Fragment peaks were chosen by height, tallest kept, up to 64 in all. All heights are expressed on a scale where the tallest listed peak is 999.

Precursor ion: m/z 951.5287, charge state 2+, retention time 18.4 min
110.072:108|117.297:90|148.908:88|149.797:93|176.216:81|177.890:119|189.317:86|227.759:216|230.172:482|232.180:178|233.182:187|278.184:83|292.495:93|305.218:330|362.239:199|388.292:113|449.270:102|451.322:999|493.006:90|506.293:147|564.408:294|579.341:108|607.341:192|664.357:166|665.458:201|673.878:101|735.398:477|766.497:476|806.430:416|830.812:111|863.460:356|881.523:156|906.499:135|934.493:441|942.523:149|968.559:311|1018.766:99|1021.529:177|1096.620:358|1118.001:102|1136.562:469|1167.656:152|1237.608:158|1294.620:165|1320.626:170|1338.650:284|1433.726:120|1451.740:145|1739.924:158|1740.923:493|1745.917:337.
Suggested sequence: (tmtpro)-GSGTGAAGASDTTIK(tmtpro)
Conf.: 0.99
Modifications: a TMTpro tag on the N-terminus and a TMTpro tag on K15 | Share of listed intensity explained: 68% | Bonds covered: 14 of 14 | Measured neutral mass: 1901.043 Da
Ion assignments: [(305.218, "intact tag"), (362.239, "b1"), (449.270, "b2"), (451.322, "y1"), (506.293, "b3"), (564.408, "y2"), (579.341, "a4"), (607.341, "b4"), (664.357, "b5"), (665.458, "y3"), (735.398, "b6"), (766.497, "y4"), (806.430, "b7"), (863.460, "b8"), (881.523, "y5"), (906.499, "a9"), (934.493, "b9"), (942.523, "p-18^2"), (968.559, "y6"), (1021.529, "b10"), (1096.620, "y8"), (1136.562, "b11"), (1167.656, "y9"), (1237.608, "b12"), (1320.626, "b13-18"), (1338.650, "b13"), (1433.726, "b14-18"), (1451.740, "b14")]

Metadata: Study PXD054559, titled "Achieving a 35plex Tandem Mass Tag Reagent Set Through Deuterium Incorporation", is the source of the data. Source organism: Homo sapiens. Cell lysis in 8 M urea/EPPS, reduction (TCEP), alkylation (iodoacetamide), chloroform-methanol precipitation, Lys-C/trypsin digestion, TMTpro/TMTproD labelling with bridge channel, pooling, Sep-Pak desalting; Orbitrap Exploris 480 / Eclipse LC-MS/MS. The protease here was trypsin. Fragmentation used: HCD.